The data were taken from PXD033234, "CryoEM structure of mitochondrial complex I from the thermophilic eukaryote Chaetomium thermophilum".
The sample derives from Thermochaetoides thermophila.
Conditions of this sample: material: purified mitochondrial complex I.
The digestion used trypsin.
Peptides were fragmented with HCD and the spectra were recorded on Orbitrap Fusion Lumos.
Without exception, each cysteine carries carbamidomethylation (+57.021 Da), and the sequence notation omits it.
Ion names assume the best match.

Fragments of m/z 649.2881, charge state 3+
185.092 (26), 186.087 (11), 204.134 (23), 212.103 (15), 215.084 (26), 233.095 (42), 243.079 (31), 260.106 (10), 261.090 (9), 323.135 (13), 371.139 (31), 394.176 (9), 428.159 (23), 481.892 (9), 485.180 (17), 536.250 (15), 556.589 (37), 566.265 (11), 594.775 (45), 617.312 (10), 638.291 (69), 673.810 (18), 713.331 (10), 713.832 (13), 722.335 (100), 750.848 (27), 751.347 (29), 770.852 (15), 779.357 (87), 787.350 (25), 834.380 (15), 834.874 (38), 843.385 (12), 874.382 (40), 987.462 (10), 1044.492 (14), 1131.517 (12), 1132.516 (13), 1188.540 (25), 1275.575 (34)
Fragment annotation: 204.134 [y2 +GK] | 536.250 [y6] | 787.350 [y8 +HN] | 394.176 [y8 2+] | 874.382 [y9 +S] | 987.462 [y10 +L] | 1044.492 [y11 +G] | 1131.517 [y12 +S] | 566.265 [y12 2+] | 1188.540 [y13 +G] | 594.775 [y13 2+] | 1275.575 [y14 +S] | 638.291 [y14 2+] | 673.810 [y15 2+ +A] | 722.335 [y16 2+ +P] | 750.848 [y17 2+ +G] | 779.357 [y18 2+ +G] | 843.385 [y19 2+ +Q] | 261.090 [b2 +EM] | 713.331 [y16-H2O 2+] | 834.380 [y19-H2O 2+] | 834.874 [y19-NH3 2+] | 243.079 [b2-H2O] | 371.139 [b3-H2O] | 428.159 [b4-H2O] | 485.180 [b5-H2O] | 233.095 [a2] | 186.087 [internal-QG] | 212.103 [internal-GGP] | 260.106 [internal-MQ] | 713.832 [y16-H2O 2+ iso1] | 751.347 [y17 2+ iso1] | 1132.516 [y12 iso1]
Proposed sequence: EMQGGPASGSGLSHNSGGMGK [almost certain, 99%]
PTMs: none; Formula: C76H124N26O30S2; Calculated monoisotopic mass: 1944.8418 Da; Mass error: +0.3 ppm; Cleavages seen: 14 of 20; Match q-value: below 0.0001; Observed mass: 1944.842 Da